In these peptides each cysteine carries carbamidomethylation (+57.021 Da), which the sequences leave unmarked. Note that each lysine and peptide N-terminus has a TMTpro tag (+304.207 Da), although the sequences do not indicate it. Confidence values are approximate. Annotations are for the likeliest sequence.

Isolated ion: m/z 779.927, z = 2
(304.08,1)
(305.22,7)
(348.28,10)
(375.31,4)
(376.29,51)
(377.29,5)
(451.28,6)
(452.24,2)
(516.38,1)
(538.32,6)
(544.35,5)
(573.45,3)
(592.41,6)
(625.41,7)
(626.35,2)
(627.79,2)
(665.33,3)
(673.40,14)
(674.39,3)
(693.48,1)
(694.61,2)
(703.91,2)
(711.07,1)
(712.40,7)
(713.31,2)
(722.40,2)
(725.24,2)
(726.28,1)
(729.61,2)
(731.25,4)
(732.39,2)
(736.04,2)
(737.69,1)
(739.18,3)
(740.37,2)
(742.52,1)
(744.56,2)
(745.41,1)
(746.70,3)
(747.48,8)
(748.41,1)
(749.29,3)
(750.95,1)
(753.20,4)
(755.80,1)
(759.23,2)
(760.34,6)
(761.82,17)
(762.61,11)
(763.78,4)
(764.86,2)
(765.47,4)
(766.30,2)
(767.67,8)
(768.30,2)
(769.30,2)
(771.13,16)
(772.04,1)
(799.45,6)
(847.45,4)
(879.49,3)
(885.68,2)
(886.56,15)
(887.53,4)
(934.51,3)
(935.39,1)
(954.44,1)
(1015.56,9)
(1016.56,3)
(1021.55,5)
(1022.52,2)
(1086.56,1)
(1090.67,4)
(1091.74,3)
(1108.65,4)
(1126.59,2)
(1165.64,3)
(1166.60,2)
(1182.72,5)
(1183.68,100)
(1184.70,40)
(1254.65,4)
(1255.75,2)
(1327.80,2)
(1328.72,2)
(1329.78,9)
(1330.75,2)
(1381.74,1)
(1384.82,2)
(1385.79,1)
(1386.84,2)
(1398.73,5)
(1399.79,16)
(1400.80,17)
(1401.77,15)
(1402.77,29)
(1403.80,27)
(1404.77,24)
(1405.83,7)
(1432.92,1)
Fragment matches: 1183.68 y9+, 376.29 b1+, 1184.70 y9+ isotope, 771.13 precursor-H2O++, 886.56 y6+, 673.40 b4+, 348.28 a1+, 1015.56 y7+, 712.40 y4+, 625.41 y3+, 760.34 b5+, 538.32 y2+, 592.41 y9++, 451.28 y1+, 799.45 y5+, 377.29 b1+ isotope, 1021.55 b8+, 544.35 b3+, 847.45 b6+, 887.53 y6+ isotope, 1090.67 b9-H2O+, 1108.65 b9+, 934.51 b7+, 1016.56 y7+ isotope, 1165.64 y9-H2O+, 674.39 b4+ isotope, 1091.74 b9-H2O+ isotope, 713.31 y4+ isotope, 626.35 y3+ isotope, 452.24 y1+ isotope, 1022.52 b8+ isotope, 935.39 b7+ isotope
Candidates:
1. APAESSSSSK (near certain, 99%)
PTMs: only the fixed ones; Molecular formula: C53[13C]14H113N13[15N]4O24; Monoisotopic mass: 1557.8495 Da; Bonds covered: 8 of 9; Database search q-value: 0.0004; From protein: DNA polymerase delta subunit 3 (POLD3, Q15054); Residues: 144-153; Taxon: Homo sapiens; Neutral mass: 1557.839 Da

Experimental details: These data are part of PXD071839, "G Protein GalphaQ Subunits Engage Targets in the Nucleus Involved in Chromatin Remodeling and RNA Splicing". The sample was taken from Homo sapiens. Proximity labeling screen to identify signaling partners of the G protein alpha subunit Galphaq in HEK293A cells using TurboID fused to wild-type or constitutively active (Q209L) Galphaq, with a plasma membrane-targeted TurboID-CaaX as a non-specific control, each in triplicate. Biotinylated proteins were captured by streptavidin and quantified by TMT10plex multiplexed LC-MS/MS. Recorded for this sample: strain: HEK293A; material: cells; extract: streptavidin pulldown of biotinylated proteins; multiplexed conditions: Galphaq(Q209L)-TurboID, Galphaq(wild type)-TurboID, TurboID-CaaX control. Protein digestion was performed with trypsin. Instrument: Orbitrap Fusion; fragmentation: CID. MS2 resolution: low (0.5 m/z tolerance).